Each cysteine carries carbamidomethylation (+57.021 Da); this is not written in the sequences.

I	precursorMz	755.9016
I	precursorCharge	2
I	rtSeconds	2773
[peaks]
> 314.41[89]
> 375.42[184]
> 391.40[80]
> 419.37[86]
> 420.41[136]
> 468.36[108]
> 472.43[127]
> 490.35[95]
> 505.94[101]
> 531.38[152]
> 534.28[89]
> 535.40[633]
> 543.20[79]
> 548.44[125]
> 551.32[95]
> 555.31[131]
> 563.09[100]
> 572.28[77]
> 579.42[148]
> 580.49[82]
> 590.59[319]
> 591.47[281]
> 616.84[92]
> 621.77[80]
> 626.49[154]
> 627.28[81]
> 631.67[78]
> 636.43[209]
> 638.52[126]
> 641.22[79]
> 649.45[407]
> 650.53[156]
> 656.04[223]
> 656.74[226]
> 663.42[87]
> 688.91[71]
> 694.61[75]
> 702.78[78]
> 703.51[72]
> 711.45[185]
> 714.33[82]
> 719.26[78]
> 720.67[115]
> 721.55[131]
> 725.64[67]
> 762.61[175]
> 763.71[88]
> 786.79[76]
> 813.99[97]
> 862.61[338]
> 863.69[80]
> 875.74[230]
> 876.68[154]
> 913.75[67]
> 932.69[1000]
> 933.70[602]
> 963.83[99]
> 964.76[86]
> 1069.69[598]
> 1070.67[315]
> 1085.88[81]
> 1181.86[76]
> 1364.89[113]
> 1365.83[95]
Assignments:
- y3 +CIK, 420.41
- y4 +Q, 548.44
- y5 +T, 649.45
- y6 +L, 762.61
- y7 +I, 875.74
- y8 +G, 932.69
- y9 +H, 1069.69
- y9^2+, 535.40
- y11^2+ +LQ, 656.04
- y12^2+ +E, 720.67
- b3 +AEL, 314.41
- b5 +QH, 579.42
- b6 +G, 636.43
- b7^2+ +I, 375.42
- b8 +L, 862.61
- b11^2+ +TQC, 626.49
- b12 +I, 1364.89
- y4-17, 531.38
- y10-18^2+, 590.59
- a5, 551.32
- a7, 721.55
- y5 isotope, 650.53
- y6 isotope, 763.71
- b8 isotope, 863.69
- y7 isotope, 876.68
- y8 isotope, 933.70
- y9 isotope, 1070.67
- b12 isotope, 1365.83
Peptide matches: {"AELQHGILTQCIK": "99%"}
Modified residues: only the fixed ones
Molecular formula: C65H111N19O20S
Mass error: -5.8 ppm
Matched intensity: 66%
Backbone bonds with an ion: 12 of 12
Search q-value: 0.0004
Precursor neutral mass: 1509.789 Da
Order taken from the database: none

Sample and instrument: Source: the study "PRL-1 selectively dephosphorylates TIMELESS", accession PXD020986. This one is from Drosophila melanogaster. Experimental condition: strain: S2; material: cells, immunoprecipitated gel band. Digestion was done with trypsin. Instrument = LTQ Orbitrap Elite; fragmentation = CID. MS2 resolution: low (0.5 m/z tolerance).